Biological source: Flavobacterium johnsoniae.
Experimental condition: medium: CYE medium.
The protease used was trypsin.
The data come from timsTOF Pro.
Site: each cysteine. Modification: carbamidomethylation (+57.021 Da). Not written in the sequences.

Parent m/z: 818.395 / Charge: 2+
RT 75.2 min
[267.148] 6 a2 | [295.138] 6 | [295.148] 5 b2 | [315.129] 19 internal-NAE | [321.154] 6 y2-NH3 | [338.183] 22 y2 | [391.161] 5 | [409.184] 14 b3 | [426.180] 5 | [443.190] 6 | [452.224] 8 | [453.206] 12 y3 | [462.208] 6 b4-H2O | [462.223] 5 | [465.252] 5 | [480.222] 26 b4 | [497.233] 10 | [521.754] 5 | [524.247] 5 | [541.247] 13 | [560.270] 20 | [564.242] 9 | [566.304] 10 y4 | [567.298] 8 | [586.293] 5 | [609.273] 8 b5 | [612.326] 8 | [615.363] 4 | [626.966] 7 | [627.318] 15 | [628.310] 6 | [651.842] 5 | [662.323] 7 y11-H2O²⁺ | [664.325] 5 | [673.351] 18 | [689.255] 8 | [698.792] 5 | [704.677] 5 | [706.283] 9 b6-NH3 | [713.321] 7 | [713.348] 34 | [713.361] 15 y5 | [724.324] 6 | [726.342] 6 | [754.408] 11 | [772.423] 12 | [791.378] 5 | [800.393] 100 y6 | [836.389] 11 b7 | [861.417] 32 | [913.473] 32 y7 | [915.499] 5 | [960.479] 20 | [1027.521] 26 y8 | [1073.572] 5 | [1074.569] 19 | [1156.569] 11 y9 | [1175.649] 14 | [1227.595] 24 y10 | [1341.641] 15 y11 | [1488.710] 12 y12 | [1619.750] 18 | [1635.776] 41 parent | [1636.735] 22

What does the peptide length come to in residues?
13 residues.

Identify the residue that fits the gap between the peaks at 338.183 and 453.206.
Peak-to-peak difference 115.023; matches aspartate (D), residue mass 115.027.

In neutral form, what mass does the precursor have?
1634.775 Da = 2 × (m/z − 1.00728).

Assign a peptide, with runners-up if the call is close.
FFNAENISFIDYR
Confidence in the match: 99%
Alternative assignments: none
Further peaks fit a co-eluting peptide: ASSSQVLVFSYIGM[Oxidation]K, 2+, precursor 816.92. Ions: 560.270 b6, 627.318 y5, 673.351 b7, 772.423 b8, 861.417 y7, 960.479 y8, 1073.572 y9